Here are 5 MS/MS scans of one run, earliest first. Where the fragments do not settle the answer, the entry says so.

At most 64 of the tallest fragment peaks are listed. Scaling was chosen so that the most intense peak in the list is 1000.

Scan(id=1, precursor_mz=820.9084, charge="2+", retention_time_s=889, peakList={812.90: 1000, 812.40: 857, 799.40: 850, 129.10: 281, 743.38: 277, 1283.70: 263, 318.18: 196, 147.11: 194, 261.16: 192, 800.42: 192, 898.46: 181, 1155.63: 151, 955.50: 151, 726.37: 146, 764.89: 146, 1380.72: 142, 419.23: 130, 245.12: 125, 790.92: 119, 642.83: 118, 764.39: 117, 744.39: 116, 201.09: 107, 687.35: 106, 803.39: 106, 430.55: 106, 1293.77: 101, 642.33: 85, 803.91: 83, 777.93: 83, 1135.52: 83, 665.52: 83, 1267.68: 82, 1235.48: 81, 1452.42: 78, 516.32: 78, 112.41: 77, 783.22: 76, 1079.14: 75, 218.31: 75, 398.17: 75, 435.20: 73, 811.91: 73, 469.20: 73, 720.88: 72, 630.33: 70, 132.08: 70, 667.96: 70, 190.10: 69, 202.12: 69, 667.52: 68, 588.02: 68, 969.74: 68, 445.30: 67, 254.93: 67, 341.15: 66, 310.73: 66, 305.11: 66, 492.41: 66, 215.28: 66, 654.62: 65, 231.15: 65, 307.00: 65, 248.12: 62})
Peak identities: y1 (147.11), y2 (261.16), y3 (318.18), y4 (419.23), y6 (630.33), y7 (687.35), y13++ (642.33), b7 (743.38), y1-H2O (129.10), b7-NH3 (726.37), precursor-H2O++ (811.91), precursor-NH3++ (812.40), y13++ iso1 (642.83), precursor-NH3++ iso1 (812.90)
Peptide matches: {"[Carbamyl]-ASRGATRPNGPNTGNK": 0.90}
Monoisotopic mass: 1639.8139 Da
Mass error: -7.1 ppm

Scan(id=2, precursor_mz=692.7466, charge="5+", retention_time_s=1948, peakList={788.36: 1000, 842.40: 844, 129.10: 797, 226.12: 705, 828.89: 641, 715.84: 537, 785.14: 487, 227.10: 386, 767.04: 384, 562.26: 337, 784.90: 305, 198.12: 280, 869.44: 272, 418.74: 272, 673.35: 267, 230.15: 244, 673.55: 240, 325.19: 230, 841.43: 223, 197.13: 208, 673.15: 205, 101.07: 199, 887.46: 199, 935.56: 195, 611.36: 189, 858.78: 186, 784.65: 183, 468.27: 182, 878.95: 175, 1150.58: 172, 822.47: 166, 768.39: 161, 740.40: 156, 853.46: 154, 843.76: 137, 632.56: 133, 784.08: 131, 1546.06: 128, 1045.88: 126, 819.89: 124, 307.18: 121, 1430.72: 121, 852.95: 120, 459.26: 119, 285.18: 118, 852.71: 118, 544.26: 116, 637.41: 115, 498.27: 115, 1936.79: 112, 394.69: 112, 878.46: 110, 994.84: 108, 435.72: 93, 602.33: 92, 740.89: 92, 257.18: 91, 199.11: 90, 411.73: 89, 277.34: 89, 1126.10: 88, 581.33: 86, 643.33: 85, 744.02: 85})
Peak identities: y5 (562.26), y7 (788.36), y7++ (394.69), y13++ (715.84), y15++ (828.89), y21+++ (767.04), y23+++ (842.40), b2 (197.13), b3 (325.19), b8++ (411.73), b9++ (468.27), b16++ (852.95), y1-H2O (129.10), y2-H2O (230.15), y5-H2O (544.26), y15-H2O++ (819.89), b3-H2O (307.18), b9-H2O++ (459.26), int(PGNTK) (498.27), immonium Q (101.07), b16++ iso1 (853.46)
Peptide matches: {"VPQPGNTKIPEPGC[Carbamidomethyl]TKVPEPGC[Carbamidomethyl]TKVPEPGC[Carbamidomethyl]TK": 0.90}
Monoisotopic mass: 3458.6996 Da
Mass error: -0.9 ppm

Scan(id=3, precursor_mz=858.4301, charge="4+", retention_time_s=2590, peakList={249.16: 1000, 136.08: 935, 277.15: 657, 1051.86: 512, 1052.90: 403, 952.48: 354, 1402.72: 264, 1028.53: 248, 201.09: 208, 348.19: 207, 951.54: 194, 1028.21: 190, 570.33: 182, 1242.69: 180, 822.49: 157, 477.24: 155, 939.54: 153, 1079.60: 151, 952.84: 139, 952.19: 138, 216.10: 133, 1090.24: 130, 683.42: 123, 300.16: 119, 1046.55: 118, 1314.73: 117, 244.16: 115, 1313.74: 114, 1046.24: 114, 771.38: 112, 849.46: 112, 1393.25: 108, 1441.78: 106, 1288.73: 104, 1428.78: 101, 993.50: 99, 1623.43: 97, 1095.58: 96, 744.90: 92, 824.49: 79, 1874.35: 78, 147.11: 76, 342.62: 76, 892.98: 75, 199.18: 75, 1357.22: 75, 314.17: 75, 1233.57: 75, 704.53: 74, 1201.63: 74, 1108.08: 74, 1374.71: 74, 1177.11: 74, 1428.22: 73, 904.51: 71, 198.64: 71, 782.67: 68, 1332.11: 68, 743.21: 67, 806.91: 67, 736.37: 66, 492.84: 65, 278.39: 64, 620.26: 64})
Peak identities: y1 (147.11), y7 (822.49), y8 (951.54), y9 (1079.60), y26++ (1428.22), y26+++ (952.48), y28+++ (1028.53), b2 (277.15), b3 (348.19), b4 (477.24), b25-NH3++ (1332.11), a2 (249.16), int(AEV) (300.16), int(LAE) (314.17), immonium Y (136.08)
Peptide matches: {"YLAEVAAGDDKKGIVDQSQQ[Deamidated]AYQEAFEISKK": 0.20, "YLAEVAAGDDKKGIVDQSQ[Deamidated]QAYQEAFEISKK": 0.20, "YLAEVAAGDDKKGIVDQ[Deamidated]SQQAYQEAFEISKK": 0.15, "something else": 0.45}

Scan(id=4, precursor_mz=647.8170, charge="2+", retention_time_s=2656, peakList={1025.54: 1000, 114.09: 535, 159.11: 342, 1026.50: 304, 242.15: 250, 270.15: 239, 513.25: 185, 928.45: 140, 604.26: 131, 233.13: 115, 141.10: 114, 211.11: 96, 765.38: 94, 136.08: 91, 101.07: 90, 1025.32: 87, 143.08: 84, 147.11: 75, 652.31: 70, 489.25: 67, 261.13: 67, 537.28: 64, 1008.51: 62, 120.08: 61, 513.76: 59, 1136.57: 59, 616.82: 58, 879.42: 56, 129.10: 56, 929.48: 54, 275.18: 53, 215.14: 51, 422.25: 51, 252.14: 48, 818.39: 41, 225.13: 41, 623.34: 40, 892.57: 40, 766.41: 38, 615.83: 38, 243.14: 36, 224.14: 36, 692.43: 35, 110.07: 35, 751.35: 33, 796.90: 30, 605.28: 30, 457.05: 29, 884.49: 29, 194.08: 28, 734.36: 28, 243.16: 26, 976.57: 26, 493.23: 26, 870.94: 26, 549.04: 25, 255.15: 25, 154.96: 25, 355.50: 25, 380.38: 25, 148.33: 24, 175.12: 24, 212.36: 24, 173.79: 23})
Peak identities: y1 (147.11), y2 (275.18), y3 (422.25), y4 (537.28), y6 (765.38), y7 (928.45), y8++ (513.25), b2 (270.15), y1-H2O (129.10), b2-H2O (252.14), a1 (114.09), a2 (242.15), int(PYLDD) (604.26), immonium Q (101.07), immonium F (120.08), immonium Y (136.08)
Peptide matches: {"[Acetyl]-VQPYLDDFQK": 0.99}
Monoisotopic mass: 1293.6241 Da
Mass error: -3.6 ppm

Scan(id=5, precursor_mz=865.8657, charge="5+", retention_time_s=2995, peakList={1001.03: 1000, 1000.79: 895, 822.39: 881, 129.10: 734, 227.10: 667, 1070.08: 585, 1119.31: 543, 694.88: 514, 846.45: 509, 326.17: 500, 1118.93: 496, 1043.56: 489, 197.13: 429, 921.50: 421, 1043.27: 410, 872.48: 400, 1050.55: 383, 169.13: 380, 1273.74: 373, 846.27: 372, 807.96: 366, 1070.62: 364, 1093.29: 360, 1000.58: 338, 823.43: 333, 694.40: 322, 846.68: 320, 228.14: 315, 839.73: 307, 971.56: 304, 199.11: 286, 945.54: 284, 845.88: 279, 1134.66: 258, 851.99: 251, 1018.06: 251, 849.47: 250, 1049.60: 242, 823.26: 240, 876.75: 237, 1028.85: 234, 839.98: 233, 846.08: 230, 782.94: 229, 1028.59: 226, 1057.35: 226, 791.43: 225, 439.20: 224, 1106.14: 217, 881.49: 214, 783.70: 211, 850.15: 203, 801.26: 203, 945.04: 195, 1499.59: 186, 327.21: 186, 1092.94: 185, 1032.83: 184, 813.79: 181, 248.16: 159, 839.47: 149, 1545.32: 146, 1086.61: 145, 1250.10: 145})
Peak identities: y2 (248.16), y7 (822.39), y13++ (694.40), b2 (197.13), b3 (326.17), y1-H2O (129.10), b10-H2O (1050.55), b17-NH3++ (881.49), a2 (169.13)
Peptide matches: {"VPEPGYTKVPEPGSIKVPDQGFIKFPEPGAIKVPEQGYTK picked at isotope +1": 0.60, "something else": 0.40}

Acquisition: Sample: Homo sapiens. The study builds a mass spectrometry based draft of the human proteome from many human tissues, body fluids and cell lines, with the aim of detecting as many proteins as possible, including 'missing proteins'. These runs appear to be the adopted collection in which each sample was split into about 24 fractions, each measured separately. Proteolysis was carried out with trypsin. The fragmentation method was HCD.